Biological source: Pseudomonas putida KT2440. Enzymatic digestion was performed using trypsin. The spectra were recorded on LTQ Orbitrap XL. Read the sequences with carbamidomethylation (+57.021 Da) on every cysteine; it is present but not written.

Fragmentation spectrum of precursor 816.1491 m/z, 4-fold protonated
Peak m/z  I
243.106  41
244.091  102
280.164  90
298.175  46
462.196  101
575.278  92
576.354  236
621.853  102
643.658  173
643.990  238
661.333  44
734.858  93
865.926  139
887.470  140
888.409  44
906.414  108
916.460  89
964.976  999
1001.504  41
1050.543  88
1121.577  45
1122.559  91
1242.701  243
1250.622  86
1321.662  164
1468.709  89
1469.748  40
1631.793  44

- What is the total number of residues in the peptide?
  Number of residues: 29.

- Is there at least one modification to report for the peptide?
  No, none.

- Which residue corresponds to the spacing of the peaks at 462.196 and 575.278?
  The step is 113.082; leucine or isoleucine (L/I) has residue mass 113.084 and matches it.

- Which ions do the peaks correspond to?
  244.091 internal-DQ; 280.164 internal-PTV-H2O; 298.175 internal-PTV; 462.196 b5; 575.278 b6; 643.658 y16(3+); 643.990 y16(3+) M+1; 661.333 y11(2+); 734.858 y12(2+); 865.926 y14(2+); 887.470 y7; 888.409 b9-H2O; 906.414 b9; 916.460 y15(2+); 964.976 y16(2+); 1001.504 b10-H2O; 1050.543 y8; 1121.577 y9; 1250.622 y10; 1321.662 y11; 1468.709 y12; 1631.793 y13

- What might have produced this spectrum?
  AGFGEITTEIDQAPTVYFAEAYHQQYLAK
How sure: probable, 90%

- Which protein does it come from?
  Peptide methionine sulfoxide reductase MsrA (msrA, Q88QZ8), residues 172 to 200.

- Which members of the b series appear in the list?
  b5, b6 and b9.

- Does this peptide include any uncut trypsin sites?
  Missed cleavages: none.

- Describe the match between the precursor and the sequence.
  Error in ppm: +0.2 (calculated m/z 816.1489).